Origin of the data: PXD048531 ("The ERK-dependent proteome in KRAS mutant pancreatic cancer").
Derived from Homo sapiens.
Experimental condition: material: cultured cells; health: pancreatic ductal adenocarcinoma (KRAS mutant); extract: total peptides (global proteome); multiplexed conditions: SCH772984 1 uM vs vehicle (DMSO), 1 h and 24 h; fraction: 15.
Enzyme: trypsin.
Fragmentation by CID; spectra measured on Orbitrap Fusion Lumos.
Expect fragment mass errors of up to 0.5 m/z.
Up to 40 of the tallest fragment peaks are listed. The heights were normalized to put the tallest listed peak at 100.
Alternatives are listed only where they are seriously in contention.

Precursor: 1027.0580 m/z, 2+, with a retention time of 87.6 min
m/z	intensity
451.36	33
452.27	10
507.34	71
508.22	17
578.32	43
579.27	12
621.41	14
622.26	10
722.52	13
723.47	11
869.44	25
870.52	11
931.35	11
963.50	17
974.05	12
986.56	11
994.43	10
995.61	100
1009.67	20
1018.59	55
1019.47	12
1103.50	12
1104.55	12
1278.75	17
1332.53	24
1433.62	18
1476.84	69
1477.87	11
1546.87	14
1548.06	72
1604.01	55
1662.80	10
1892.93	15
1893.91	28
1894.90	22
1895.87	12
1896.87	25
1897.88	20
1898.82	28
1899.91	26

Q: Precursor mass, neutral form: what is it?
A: Result 2052.101 Da; calc: (m/z − 1.00728) × 2.

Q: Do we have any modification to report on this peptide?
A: Yes, a TMTpro tag on the N-terminus and a TMTpro tag on K14.

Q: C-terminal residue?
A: Lysine, i.e. K.

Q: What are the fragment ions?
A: 451.36 [y(1)]; 621.41 [y(3)]; 722.52 [y(4)]; 869.44 [y(5)]; 1546.87 [y(12)]; 507.34 [b(2)]; 578.32 [b(3)]; 452.27 [y(1) 13C]; 508.22 [b(2) 13C]; 579.27 [b(3) 13C]; 870.52 [y(5) 13C]

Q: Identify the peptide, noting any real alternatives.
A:
* (+304.21)-SDAPTSSSFFTGLK(+304.21), 99%

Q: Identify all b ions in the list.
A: b2 and b3.

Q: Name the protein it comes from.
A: SH3 domain-binding protein 4 (SH3BP4, Q9P0V3), residues 257 to 270.